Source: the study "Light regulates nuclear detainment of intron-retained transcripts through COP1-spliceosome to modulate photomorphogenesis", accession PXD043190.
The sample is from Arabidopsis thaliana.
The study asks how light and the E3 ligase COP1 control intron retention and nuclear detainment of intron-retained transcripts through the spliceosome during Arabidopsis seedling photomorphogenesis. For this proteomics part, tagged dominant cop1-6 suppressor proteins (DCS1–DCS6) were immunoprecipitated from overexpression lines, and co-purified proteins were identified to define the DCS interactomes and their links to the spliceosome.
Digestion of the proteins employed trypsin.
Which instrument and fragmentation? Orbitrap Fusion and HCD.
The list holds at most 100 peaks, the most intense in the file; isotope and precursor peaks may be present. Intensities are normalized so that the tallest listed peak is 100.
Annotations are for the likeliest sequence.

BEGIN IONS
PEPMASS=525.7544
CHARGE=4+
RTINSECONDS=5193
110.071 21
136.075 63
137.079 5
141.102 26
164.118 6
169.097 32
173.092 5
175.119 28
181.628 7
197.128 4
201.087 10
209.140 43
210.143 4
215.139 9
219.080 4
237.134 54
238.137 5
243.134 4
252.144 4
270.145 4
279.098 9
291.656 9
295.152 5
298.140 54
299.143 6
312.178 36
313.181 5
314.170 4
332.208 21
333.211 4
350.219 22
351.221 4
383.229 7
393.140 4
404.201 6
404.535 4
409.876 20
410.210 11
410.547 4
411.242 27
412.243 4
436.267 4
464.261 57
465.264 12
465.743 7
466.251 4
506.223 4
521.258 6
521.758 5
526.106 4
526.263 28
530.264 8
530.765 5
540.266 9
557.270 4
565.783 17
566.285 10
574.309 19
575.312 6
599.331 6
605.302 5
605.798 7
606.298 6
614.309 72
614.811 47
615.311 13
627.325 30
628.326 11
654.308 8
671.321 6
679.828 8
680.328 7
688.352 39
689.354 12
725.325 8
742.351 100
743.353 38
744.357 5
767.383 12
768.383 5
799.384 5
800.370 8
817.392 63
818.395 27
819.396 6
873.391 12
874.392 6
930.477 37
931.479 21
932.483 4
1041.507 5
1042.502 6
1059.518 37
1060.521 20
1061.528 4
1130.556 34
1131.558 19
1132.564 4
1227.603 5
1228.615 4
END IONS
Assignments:
ion	m/z
y1 +R	175.119
y2 +H	312.178
y3 +V	411.242
y4 +Y	574.309
y5 +N	688.352
y6 +E	817.392
y7 +I	930.477
y7(2+)	465.743
y8 +E	1059.518
y8(2+)	530.264
y9 +A	1130.556
y9(2+)	565.783
y10 +P	1227.603
y10(2+)	614.309
y10(3+)	409.876
y11(2+) +M	679.828
b2 +HV	237.134
b3 +I	350.219
b4 +N	464.261
b5 +Y	627.325
b6 +D	742.351
b7 +M	873.391
y2-NH3	295.152
y5-NH3	671.321
y6-H2O	799.384
y6-NH3	800.370
y8-H2O	1041.507
y8-NH3	1042.502
y9-NH3(2+)	557.270
y10-H2O(2+)	605.302
y10-NH3(2+)	605.798
b3-H2O	332.208
b6-NH3	725.325
a2	209.140
a4	436.267
a5	599.331
int(PA-CO)	141.102
int(PA)	169.097
int(AE-CO)	173.092
int(AE)	201.087
int(EI-CO)	215.139
int(EI)	243.134
int(YD)	279.098
int(PAE)	298.140
int(AEI)	314.170
int(NYD)	393.140
int(INYD)	506.223
int(PAEIE)	540.266
int(PAEIEN)	654.308
imm(H)	110.071
imm(Y)	136.075
imm(Y) M+1	137.079
a2 M+1	210.143
b2 M+1	238.137
int(PAE) M+1	299.143
y2 M+1	313.181
b3-H2O M+1	333.211
b3 M+1	351.221
y10(3+) M+1	410.210
y10(3+) M+2	410.547
y3 M+1	412.243
b4 M+1	465.264
y8(2+) M+1	530.765
y9(2+) M+1	566.285
y4 M+1	575.312
y10-NH3(2+) M+1	606.298
y10(2+) M+1	614.811
y10(2+) M+2	615.311
b5 M+1	628.326
y11(2+) M+1	680.328
y5 M+1	689.354
b6 M+1	743.353
b6 M+2	744.357
y6 M+1	818.395
y6 M+2	819.396
b7 M+1	874.392
y7 M+1	931.479
y7 M+2	932.483
y8 M+1	1060.521
y8 M+2	1061.528
y9 M+1	1131.558
y9 M+2	1132.564
y10 M+1	1228.615
ID: HVINYDMPAEIENYVHR (0.99)
PTMs: none
Precursor error: -0.5 ppm
Cleavages seen: 15 of 16
Specificity: one end was not made by the enzyme
Stretches of unproven order: H1-V2